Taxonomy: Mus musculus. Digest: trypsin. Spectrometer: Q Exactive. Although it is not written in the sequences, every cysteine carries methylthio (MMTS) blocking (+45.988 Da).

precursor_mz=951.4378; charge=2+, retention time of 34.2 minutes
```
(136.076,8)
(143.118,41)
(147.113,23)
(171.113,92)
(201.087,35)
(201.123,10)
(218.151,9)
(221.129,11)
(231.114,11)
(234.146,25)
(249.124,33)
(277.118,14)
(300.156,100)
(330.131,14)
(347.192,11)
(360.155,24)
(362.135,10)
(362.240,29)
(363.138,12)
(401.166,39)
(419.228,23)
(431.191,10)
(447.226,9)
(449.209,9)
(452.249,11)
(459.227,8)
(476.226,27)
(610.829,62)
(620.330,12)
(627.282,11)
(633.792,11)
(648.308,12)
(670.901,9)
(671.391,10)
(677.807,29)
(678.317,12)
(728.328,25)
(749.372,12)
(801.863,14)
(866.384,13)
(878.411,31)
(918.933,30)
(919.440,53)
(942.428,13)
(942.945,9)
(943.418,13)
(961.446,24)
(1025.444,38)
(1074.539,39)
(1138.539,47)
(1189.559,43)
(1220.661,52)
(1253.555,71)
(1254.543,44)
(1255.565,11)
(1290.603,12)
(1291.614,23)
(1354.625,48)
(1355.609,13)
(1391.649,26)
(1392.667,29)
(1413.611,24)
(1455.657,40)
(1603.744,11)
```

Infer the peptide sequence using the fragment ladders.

Precursor record: m/z 951.4378 | charge 2+ | neutral mass 1900.861 Da.

y series (read from the C-terminus; start 19.018, water plus a proton):
y1 147.113: +128.095 = K
y2 234.146: +87.033 = S
y3 362.240: +128.094 = K
y5 620.330: +258.090 = perhaps E + E
y6 749.372: +129.042 = E
y7 878.411: +129.039 = E
y8 1025.444: +147.033 = M(+15.99)
y9 1138.539: +113.095 = L/I
y10 1253.555: +115.016 = perhaps D
y12 1455.657: +202.102 = perhaps T + T
Going from the last y ion to the whole peptide (MH+): 446.21 = unidentified residues

Take a proton (1.007) as the start and read the b series from the N-terminus:
b2 171.113: +170.106 = a gap (could be A + V, or G + L/I, in either order)
b3 300.156: +129.043 = E
b4 447.226: +147.070 = F

Putting the steps together: <gap 170.106>EF<gap 202.102><gap 115.016>LM(+15.99)EE<gap 258.090>KSK. This is not a full sequence. I and L are not distinguished.

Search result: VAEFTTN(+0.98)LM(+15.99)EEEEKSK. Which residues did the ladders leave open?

170.106 = VA (calculated 170.106)
202.102 = TT (calculated 202.095)
115.016 = N(+0.98) (calculated 115.027)
258.090 = EE (calculated 258.085)
Whole peptide: calculated 1900.861 Da, measured 1900.861.

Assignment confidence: almost certain
Assignments:
147.113 y_1
234.146 y_2
362.240 y_3
620.330 y_5
749.372 y_6
878.411 y_7
1025.444 y_8
1138.539 y_9
1253.555 y_10
627.282 y_10^2
677.807 y_11^2
1455.657 y_12
728.328 y_12^2
801.863 y_13^2
866.384 y_14^2
171.113 b_2
300.156 b_3
447.226 b_4
961.446 y_8-CH4SO
1074.539 y_9-CH4SO
1189.559 y_10-CH4SO
1290.603 y_11-CH4SO
1391.649 y_12-CH4SO
143.118 a_2
419.228 a_4
919.440 precursor-CH4SO^2
942.428 precursor-H2O^2
201.087 internal AE
221.129 internal FT-CO
231.114 internal FT-H2O
249.124 internal FT
277.118 internal EF